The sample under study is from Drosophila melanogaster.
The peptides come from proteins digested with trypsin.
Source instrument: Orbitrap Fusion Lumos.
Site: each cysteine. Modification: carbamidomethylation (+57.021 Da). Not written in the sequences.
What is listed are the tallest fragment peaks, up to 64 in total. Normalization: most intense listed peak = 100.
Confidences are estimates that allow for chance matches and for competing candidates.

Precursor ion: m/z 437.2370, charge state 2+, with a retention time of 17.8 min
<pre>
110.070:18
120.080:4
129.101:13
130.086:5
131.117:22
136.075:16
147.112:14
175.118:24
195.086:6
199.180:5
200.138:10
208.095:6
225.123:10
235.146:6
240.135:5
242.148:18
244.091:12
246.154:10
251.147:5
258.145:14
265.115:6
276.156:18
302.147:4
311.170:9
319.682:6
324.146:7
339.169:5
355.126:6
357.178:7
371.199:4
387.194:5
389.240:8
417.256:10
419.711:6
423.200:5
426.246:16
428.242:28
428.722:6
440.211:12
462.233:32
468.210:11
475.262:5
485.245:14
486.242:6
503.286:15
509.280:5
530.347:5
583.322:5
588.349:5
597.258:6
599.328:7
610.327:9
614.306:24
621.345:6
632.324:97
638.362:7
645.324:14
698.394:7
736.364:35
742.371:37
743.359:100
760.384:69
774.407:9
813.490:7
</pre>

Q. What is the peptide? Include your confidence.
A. LQENIEK
Posterior probability: 99%

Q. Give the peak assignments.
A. y1-H2O = 129.101; y1-NH3 = 130.086; y1 = 147.112; b2-NH3 = 225.123; b2 = 242.148; EN internal = 244.091; y2-H2O = 258.145; y2 = 276.156; ENI-H2O internal = 339.169; ENI internal = 357.178; b3 = 371.199; y3 = 389.240; precursor-NH3^2 = 428.722; b4-NH3 = 468.210; b4 = 485.245; y4 = 503.286; y5-H2O = 614.306; y5 = 632.324; y6-H2O = 742.371; y6-NH3 = 743.359; y6 = 760.384

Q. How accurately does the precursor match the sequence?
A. theoretical_mz=437.2374; error=-1.0 ppm.

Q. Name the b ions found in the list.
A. b2, b3 and b4.

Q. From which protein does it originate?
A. LD29322p (Dmel\CG8507, Q9VH64), residues 365 to 371.